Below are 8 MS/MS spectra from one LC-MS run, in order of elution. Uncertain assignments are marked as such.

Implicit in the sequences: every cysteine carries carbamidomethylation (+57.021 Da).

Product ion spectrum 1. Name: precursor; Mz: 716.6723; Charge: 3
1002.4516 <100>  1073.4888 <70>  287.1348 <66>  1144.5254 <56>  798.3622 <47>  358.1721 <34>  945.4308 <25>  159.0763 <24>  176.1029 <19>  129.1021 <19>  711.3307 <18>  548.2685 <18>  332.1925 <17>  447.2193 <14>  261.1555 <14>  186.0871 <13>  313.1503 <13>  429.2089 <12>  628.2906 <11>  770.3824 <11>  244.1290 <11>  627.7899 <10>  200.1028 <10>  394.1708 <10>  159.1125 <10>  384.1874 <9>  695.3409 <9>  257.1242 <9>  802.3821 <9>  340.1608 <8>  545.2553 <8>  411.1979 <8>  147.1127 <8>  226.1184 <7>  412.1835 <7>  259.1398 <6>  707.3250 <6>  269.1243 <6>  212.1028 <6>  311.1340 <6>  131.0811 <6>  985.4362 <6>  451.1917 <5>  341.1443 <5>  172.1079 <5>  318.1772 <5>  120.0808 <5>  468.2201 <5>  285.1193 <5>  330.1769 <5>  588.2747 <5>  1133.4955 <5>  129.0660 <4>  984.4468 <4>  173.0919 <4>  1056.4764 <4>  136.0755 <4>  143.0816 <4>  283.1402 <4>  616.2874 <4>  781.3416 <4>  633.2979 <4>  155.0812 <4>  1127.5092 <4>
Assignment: SVDKDPM(ox)LLSGTHVM(ox)EGSGR - 0.60; alternatively anything else - 0.40
Peak annotations: a2 at 159.1125, b6-NH3++ at 313.1503, b5 at 545.2553, y6-CH4SO at 588.2747, precursor-CH4SO+++ at 695.3409, y15-CH4SO++ at 770.3824, y15++ at 802.3821, y11 at 1133.4955
Likely interfering peptide: TGQAAGFSYTDANK (2+), giving y1 at 147.1127, b2 at 159.0763, y2 at 261.1555, b3 at 287.1348, y3 at 332.1925, b4 at 358.1721, b5 at 429.2089, y4 at 447.2193, y5 at 548.2685, b7 at 633.2979, y6 at 711.3307, y7 at 798.3622, y8 at 945.4308, b10 at 984.4468, y9 at 1002.4516, y10 at 1073.4888, y11 at 1144.5254

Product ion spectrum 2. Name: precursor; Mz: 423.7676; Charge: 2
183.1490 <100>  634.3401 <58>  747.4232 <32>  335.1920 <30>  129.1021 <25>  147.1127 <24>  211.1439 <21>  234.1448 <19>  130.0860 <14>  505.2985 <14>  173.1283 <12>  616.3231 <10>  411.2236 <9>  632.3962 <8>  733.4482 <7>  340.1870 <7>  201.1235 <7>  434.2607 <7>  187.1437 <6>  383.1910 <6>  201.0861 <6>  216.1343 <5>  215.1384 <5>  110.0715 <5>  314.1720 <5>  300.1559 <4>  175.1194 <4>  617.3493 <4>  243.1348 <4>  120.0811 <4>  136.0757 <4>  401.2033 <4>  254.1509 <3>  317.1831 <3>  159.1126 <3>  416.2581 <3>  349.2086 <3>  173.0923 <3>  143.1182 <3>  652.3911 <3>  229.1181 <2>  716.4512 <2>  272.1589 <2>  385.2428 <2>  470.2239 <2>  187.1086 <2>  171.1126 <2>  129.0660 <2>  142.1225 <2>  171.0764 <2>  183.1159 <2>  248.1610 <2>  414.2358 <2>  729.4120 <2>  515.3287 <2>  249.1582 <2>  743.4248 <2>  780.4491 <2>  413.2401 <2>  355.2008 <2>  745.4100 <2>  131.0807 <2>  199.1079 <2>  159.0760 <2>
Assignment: LTGLITTK - 0.90
Calculated monoisotopic mass: 845.5222 Da
Share of listed intensity explained: 19%
Stretches of unproven order: none
Peak annotations: y1-H2O at 129.1021, y1-NH3 at 130.0860, y1 at 147.1127, a2 at 187.1437, b2 at 215.1384, y2 at 248.1610, b3-H2O at 254.1509, b3 at 272.1589, y3 at 349.2086, b4 at 385.2428, y6 at 632.3962, y7 at 733.4482

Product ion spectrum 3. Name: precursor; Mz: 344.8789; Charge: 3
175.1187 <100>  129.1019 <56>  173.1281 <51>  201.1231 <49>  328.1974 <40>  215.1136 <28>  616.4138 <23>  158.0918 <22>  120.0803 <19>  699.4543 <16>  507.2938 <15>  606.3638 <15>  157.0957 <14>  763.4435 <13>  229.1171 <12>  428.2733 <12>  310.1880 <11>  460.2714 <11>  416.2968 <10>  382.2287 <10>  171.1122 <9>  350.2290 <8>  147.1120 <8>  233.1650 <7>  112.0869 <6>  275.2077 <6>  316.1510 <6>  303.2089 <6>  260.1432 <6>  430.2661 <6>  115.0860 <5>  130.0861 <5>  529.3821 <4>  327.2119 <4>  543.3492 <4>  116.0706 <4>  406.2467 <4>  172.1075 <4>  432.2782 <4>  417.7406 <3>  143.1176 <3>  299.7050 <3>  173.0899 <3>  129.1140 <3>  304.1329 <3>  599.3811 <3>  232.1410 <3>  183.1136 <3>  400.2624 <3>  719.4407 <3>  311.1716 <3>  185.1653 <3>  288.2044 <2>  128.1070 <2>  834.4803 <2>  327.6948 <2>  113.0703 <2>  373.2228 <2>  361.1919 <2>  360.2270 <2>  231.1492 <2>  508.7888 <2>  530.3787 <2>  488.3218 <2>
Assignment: IGVM(ox)SLIRK - 0.99
Calculated monoisotopic mass: 1031.6161 Da
Share of listed intensity explained: 28%
Stretches of unproven order: none
Peak annotations: immonium R-NH3 at 112.0869, y1-H2O at 129.1019, immonium R at 129.1140, y1-NH3 at 130.0861, a2 at 143.1176, y1 at 147.1120, b2 at 171.1122, y5-H2O++ at 299.7050, y2 at 303.2089, y6-CH4SO++ at 350.2290, y6-H2O++ at 373.2228, y6++ at 382.2287, y3 at 416.2968, y8-CH4SO++ at 428.2733, y8++ at 460.2714, y4 at 529.3821, y5-NH3 at 599.3811, y5 at 616.4138, y6 at 763.4435

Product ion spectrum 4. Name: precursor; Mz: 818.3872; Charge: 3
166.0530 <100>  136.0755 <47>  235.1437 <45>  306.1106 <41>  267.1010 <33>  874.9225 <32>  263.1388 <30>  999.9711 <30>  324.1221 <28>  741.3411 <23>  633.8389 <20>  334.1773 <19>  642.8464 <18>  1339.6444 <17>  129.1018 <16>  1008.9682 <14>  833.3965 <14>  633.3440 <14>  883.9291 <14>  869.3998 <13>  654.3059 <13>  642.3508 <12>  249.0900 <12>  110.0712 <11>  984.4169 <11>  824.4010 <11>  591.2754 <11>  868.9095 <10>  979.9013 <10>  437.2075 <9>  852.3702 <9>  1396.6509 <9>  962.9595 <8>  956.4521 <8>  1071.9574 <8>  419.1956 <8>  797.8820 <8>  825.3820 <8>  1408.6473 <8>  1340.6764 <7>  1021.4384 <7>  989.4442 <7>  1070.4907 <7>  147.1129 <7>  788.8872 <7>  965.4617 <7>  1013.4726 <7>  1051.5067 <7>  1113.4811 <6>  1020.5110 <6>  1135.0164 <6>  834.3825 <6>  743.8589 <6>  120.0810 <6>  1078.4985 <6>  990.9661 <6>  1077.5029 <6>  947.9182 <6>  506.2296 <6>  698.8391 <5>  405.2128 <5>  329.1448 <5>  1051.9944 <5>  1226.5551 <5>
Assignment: VYAAADPYHHTIGPTATYSIGTM(ox) - 0.99
Calculated monoisotopic mass: 2452.1369 Da
Share of listed intensity explained: 66%
Stretches of unproven order: V1-Y2, P7-T11, P14-T15
Peak annotations: immonium H at 110.0712, immonium Y at 136.0755, y1 at 166.0530, a2 at 235.1437, y2-H2O at 249.0900, b2 at 263.1388, y2 at 267.1010, y3-H2O at 306.1106, y3 at 324.1221, internal AAAD at 329.1448, b3 at 334.1773, b4 at 405.2128, y4-H2O at 419.1956, y4 at 437.2075, y5-H2O at 506.2296, b6 at 591.2754, b13++ at 698.8391, b15-H2O++ at 788.8872, b15++ at 797.8820, b16-H2O++ at 824.4010, b16++ at 833.3965, b17-H2O++ at 874.9225, b17++ at 883.9291, b18-H2O++ at 956.4521, b18++ at 965.4617, y18++ at 989.4442, b19-H2O++ at 999.9711, b19++ at 1008.9682, b11 at 1226.5551, b12 at 1339.6444, b13 at 1396.6509

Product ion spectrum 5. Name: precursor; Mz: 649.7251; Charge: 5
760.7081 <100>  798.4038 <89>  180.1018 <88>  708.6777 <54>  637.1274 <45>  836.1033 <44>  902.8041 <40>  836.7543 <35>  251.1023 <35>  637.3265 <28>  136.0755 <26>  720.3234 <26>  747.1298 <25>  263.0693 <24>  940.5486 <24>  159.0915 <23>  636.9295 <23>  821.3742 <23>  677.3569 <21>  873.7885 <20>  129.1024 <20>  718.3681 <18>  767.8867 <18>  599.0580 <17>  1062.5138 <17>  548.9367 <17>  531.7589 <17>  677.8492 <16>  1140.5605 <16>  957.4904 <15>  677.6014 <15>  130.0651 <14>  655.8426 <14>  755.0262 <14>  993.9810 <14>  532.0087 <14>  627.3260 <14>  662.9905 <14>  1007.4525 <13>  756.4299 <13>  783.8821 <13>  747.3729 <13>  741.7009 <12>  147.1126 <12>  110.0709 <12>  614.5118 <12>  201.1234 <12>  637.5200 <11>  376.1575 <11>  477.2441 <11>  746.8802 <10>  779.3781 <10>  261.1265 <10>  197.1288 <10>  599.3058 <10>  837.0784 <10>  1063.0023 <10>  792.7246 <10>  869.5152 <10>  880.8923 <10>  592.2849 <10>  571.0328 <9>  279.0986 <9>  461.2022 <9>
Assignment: IM(ox)DYSLLLGVHNIDQQERERQAEGAQSK - 0.90
Calculated monoisotopic mass: 3243.5942 Da
Share of listed intensity explained: 54%
Stretches of unproven order: I1-M2, N12-D14, Q15-S27
Peak annotations: immonium H at 110.0709, y1-H2O at 129.1024, immonium Y at 136.0755, y1 at 147.1126, b2-CH4SO at 197.1288, internal SL at 201.1234, internal YS at 251.1023, b2 at 261.1265, internal M(ox)D at 263.0693, internal DY at 279.0986, b3 at 376.1575, y14+++ at 548.9367, precursor-CH4SO^5 at 636.9295, precursor-CH4SO^5 iso1 at 637.1274, precursor-CH4SO^5 iso2 at 637.3265, y17+++ at 662.9905, b12-H2O++ at 677.8492, y18+++ at 708.6777, y19+++ at 741.7009, y20+++ at 760.7081, y21+++ at 798.4038, y22+++ at 836.1033, y23+++ at 873.7885, y24+++ at 902.8041, y17++ at 993.9810, y18++ at 1062.5138, y20++ at 1140.5605

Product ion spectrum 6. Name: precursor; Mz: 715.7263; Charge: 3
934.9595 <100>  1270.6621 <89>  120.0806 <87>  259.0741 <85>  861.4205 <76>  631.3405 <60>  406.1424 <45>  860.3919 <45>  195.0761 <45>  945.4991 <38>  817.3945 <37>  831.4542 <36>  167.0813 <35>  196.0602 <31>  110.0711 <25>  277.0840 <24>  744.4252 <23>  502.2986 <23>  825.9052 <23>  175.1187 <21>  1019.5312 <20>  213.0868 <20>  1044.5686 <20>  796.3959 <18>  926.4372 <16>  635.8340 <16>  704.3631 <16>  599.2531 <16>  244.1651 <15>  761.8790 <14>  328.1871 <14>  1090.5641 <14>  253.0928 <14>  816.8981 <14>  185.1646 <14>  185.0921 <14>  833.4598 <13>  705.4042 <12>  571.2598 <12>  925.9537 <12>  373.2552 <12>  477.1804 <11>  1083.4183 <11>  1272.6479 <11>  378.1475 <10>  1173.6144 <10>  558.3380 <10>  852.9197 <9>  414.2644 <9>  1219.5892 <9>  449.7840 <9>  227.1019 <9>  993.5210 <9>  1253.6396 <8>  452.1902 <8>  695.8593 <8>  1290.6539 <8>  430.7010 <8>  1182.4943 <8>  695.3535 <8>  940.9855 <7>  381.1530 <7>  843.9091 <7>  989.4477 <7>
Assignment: FLRKPNVAEAGEQFAQLAR - 0.90
Calculated monoisotopic mass: 2144.1491 Da
Share of listed intensity explained: 15%
Stretches of unproven order: F1-N6, G11-E12, A15-A18
Peak annotations: immonium F at 120.0806, y1 at 175.1187, y5 at 558.3380, y13++ at 695.3535, y13++ iso1 at 695.8593, y6 at 705.4042, y7 at 833.4598, y9 at 1019.5312, y10 at 1090.5641, y11 at 1219.5892, y12-H2O at 1272.6479, y12 at 1290.6539

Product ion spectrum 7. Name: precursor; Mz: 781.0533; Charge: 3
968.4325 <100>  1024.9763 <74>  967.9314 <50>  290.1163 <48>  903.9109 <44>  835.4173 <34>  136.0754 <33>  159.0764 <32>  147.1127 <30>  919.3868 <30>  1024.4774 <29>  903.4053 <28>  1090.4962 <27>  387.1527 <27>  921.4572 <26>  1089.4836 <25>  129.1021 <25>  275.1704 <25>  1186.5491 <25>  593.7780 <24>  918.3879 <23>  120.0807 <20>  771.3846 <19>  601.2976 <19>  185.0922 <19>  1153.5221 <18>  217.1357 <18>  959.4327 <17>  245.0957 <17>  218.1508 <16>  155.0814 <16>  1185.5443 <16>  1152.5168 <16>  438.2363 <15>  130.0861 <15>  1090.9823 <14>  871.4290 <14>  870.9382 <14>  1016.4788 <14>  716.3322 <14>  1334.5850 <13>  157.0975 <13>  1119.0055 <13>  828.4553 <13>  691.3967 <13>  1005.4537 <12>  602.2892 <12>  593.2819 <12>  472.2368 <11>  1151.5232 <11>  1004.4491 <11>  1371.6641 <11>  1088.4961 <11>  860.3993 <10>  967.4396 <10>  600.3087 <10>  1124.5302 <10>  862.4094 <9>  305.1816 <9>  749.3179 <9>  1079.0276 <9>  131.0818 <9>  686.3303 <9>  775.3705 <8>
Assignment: SPSDITAGAGLGDGQWHSVSLSAK - 0.99
Calculated monoisotopic mass: 2340.1346 Da
Share of listed intensity explained: 26%
Stretches of unproven order: S1-P2, S3-D4, G8-A9, G10-L11, G12-D13, G14-W16, S18-L21
Peak annotations: y1-H2O at 129.1021, y1-NH3 at 130.0861, y1 at 147.1127, a2 at 157.0975, b2 at 185.0922, y2 at 218.1508, y3 at 305.1816, b4 at 387.1527, y11++ at 600.3087, y13++ at 686.3303, y7 at 691.3967, y15++ at 771.3846, precursor-NH3+++ at 775.3705, y8 at 828.4553, y17++ at 835.4173, b18-H2O++ at 860.3993, y18-NH3++ at 862.4094, y18++ at 870.9382, y19++ at 921.4572, y22++ at 1079.0276, b13-H2O at 1124.5302, y13 at 1371.6641

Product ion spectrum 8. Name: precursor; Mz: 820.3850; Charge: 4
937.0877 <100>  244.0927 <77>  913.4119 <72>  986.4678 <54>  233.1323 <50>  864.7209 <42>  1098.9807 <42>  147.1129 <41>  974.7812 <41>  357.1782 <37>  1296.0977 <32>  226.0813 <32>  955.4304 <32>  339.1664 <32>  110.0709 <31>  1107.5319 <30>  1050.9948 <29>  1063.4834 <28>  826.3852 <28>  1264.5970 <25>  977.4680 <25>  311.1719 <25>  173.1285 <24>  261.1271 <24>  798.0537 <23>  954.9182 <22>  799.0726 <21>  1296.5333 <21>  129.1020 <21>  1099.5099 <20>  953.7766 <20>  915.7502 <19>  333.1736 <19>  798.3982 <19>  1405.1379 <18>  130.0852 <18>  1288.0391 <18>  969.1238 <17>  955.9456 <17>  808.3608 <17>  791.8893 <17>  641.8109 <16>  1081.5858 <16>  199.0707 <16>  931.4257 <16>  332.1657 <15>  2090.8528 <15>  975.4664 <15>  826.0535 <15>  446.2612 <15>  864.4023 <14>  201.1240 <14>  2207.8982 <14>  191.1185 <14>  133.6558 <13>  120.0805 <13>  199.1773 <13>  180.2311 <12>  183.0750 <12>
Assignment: ENIIAFDDM(ox)IEPYRLHEDDKEQDIADK - 0.90
Calculated monoisotopic mass: 3277.5085 Da
Share of listed intensity explained: 56%
Stretches of unproven order: E1-N2, D8-M9, P12-D23, A25-D26
Peak annotations: immonium H at 110.0709, immonium F at 120.0805, y1-H2O at 129.1020, y1-NH3 at 130.0852, y1 at 147.1129, b2-H2O at 226.0813, internal M(ox)I-CO at 233.1323, b2 at 244.0927, internal M(ox)I at 261.1271, y3 at 333.1736, b3-H2O at 339.1664, b3 at 357.1782, y4 at 446.2612, y20+++ at 826.0535, y20+++ iso1 at 826.3852, y21+++ at 864.4023, y22+++ at 913.4119, y23+++ at 937.0877, y24+++ at 974.7812, y16-H2O++ at 977.4680, y16++ at 986.4678, y17++ at 1050.9948, y18++ at 1107.5319, y21++ at 1296.0977, y23++ at 1405.1379

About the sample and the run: The study covers Homo sapiens and Mus musculus. Sample conditions: strain: C57BL/6; material: cerebellum; genotype: Sacs knockout; extract: whole tissue lysate (8 M urea); method: Orbitrap Exploris 480. The protease here was trypsin. The technique used to fragment the peptides was HCD.